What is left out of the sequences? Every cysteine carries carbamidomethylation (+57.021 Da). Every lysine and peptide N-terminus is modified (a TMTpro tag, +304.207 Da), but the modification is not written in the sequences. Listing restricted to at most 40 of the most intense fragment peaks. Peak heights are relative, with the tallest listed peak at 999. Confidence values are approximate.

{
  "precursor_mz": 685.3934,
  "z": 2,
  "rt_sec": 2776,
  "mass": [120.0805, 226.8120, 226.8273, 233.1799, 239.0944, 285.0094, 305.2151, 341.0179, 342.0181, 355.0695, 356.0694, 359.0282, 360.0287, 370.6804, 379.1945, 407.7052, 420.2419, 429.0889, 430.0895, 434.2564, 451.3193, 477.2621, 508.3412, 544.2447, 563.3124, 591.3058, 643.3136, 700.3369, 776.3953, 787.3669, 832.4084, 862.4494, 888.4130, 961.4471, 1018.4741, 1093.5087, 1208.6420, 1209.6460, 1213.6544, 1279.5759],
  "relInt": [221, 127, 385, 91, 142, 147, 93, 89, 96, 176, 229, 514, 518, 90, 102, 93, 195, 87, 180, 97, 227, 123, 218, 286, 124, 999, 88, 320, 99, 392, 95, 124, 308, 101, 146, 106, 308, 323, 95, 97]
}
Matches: {"ELEAN[Deamidated]GK": "45%"}
Assignments: 305.2151 (whole tag), 434.2564 (b1), 451.3193 (y1), 508.3412 (y2), 862.4494 (b5)

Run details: Enzyme: trypsin. MS instrument: Orbitrap Fusion Lumos.